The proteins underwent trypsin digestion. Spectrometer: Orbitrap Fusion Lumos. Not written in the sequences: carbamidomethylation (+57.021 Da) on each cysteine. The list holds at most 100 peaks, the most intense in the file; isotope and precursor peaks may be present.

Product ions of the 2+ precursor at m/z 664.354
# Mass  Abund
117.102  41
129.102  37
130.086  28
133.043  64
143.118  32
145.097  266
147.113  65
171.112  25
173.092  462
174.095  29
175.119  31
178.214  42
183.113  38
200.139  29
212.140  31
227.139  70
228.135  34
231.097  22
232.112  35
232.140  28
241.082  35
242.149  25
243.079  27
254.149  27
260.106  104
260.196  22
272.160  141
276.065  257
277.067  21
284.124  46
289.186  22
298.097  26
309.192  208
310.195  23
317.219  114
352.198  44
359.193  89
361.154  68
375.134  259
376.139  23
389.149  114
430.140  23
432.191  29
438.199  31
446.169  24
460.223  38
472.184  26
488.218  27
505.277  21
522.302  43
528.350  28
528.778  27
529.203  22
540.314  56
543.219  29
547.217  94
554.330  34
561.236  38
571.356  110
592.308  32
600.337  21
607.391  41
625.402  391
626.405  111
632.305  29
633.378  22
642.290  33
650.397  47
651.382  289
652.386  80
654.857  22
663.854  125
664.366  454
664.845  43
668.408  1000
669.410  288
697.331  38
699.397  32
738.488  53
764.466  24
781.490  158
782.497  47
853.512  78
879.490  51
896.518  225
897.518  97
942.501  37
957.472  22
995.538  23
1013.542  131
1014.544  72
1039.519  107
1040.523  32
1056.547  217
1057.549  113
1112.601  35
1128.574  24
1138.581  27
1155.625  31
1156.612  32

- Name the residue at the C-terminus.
  Lysine, symbol K.

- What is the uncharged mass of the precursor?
  Computed: 1326.693 Da. Method: (m/z − 1.00728) × 2.

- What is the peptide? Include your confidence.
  {"TAVCDIPPR[Deamidated]GLK": "very likely"}

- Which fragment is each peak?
  y1 +K = 147.113, y2 +L = 260.196, y3 +G = 317.219, y5 +PR[Deamidated] = 571.356, y6 +P = 668.408, y7 +I = 781.490, y8 +D = 896.518, y9 +C = 1056.547, y9++ = 528.778, y10 +V = 1155.625, b2 +TA = 173.092, b3 +V = 272.160, b4 +C = 432.191, b5 +D = 547.217, y1-H2O = 129.102, y1-NH3 = 130.086, y5-NH3 = 554.330, y6-NH3 = 651.382, y7-NH3 = 764.466, y8-NH3 = 879.490, y9-NH3 = 1039.519, y10-NH3 = 1138.581, b3-H2O = 254.149, b5-H2O = 529.203, b6-H2O = 642.290, a2 = 145.097, int(AV-CO) = 143.118, int(AV) = 171.112, int(VC-CO) = 232.112, int(VC) = 260.106, int(CD) = 276.065, int(PPR[Deamidated]) = 352.198, int(VCD) = 375.134, int(CDI) = 389.149, int(AVCD) = 446.169, int(VCDI) = 488.218, int(PPR[Deamidated]GL) = 522.302, C(cam) immonium = 133.043, b2 isotope = 174.095, int(CD) isotope = 277.067, int(VCD) isotope = 376.139, y6-NH3 isotope = 652.386, y6 isotope = 669.410, y7 isotope = 782.497, y8 isotope = 897.518, y9-NH3 isotope = 1040.523, y9 isotope = 1057.549

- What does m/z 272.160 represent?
  For m/z 272.160, the assignment is b3: the first 3 residues (TAV), charge 1+.

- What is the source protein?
  Tubulin beta-4A chain (TUBB4A, P04350), residues 351 to 362 (shared; other genes: 6).

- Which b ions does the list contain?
  b2, b3, b4 and b5.

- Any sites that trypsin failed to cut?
  The peptide contains none.